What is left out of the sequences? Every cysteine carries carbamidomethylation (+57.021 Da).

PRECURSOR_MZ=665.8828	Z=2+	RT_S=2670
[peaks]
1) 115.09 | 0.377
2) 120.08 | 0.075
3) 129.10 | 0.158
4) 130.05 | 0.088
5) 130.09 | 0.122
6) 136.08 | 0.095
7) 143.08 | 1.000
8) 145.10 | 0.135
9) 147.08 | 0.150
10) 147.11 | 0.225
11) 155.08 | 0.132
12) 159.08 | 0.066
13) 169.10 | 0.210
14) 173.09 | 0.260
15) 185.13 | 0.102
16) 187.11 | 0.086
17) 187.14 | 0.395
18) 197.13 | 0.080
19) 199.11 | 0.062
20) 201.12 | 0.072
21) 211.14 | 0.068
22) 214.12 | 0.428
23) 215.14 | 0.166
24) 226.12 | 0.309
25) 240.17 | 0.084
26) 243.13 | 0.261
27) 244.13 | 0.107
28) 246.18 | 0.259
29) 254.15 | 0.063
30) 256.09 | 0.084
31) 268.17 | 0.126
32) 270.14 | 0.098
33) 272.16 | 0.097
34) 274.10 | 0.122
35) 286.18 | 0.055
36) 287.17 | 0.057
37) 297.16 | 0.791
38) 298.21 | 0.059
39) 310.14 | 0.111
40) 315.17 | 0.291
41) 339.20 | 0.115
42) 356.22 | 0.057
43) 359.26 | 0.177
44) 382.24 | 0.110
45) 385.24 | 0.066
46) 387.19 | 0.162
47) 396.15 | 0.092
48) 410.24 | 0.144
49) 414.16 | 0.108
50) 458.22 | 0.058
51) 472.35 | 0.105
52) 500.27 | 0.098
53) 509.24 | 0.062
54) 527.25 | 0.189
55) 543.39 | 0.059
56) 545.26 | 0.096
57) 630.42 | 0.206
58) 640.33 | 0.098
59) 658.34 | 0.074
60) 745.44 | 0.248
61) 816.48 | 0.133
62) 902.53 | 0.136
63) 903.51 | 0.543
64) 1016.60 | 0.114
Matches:
1. AAATISAN[Deamidated]SALIVK, confident
Elemental formula: C58H103N15O20
Precursor error: +0.5 ppm
Intensity explained: 75%
Bonds covered: 12 of 13
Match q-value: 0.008
Species: Synechococcus sp.
Residues the ladder does not order: none
Interpreted peaks: 147.11 y1; 246.18 y2; 359.26 y3; 472.35 y4; 543.39 y5; 630.42 y6; 745.44 y7; 816.48 y8; 903.51 y9; 1016.60 y10; 143.08 b2; 214.12 b3; 315.17 b4; 129.10 y1-H2O; 130.09 y1-NH3; 297.16 b4-H2O; 410.24 b5-H2O; 115.09 a2; 287.17 a4; 145.10 AT-CO internal; 155.08 AT-H2O internal; 159.08 SA internal; 173.09 AT internal; 185.13 AL internal; 187.14 TI-CO internal; 197.13 TI-H2O internal; 201.12 IS internal; 215.14 TI internal; 226.12 AAT-H2O internal; 244.13 AAT internal; 254.15 ISA-H2O internal; 256.09 SAN[Deamidated]-H2O internal; 268.17 ATI-H2O internal; 272.16 ISA internal; 274.10 SAN[Deamidated] internal; 286.18 ATI internal; 298.21 ALI internal; 385.24 SALI internal; 387.19 ISAN[Deamidated] internal

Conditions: Material from Synechococcus elongatus PCC 7942 = FACHB-805 was analysed. Sample conditions: strain: PCC 7942; material: isolated thylakoid membranes; genotype: wild type; medium: BG11; treatment: growth light (40 µmol photons m-2 s-1); time: 14 days. The peptides result from digestion with trypsin. The measurements were made on Q Exactive.